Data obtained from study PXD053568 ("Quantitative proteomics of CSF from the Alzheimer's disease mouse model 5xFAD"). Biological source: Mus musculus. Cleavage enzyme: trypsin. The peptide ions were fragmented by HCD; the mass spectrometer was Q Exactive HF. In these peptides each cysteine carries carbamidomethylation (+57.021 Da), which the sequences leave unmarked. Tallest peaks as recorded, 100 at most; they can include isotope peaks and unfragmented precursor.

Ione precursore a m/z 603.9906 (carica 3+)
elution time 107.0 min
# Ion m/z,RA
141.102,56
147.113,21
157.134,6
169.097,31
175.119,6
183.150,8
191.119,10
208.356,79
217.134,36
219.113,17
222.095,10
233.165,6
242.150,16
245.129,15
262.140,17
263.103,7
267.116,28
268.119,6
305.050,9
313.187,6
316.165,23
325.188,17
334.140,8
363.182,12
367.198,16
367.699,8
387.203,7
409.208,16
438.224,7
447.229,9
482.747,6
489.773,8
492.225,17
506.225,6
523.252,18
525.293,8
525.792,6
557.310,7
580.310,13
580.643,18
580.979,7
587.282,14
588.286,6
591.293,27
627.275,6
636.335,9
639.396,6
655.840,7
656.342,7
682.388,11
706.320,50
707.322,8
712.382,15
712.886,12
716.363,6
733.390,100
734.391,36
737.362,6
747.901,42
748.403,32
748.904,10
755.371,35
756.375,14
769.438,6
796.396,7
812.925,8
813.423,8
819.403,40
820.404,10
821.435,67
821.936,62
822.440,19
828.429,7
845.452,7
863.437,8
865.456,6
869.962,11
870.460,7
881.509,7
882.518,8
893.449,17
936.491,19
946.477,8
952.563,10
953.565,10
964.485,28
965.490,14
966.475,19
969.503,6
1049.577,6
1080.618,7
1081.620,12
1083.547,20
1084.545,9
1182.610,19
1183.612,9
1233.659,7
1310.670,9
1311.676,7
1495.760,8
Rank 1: no peptide assigned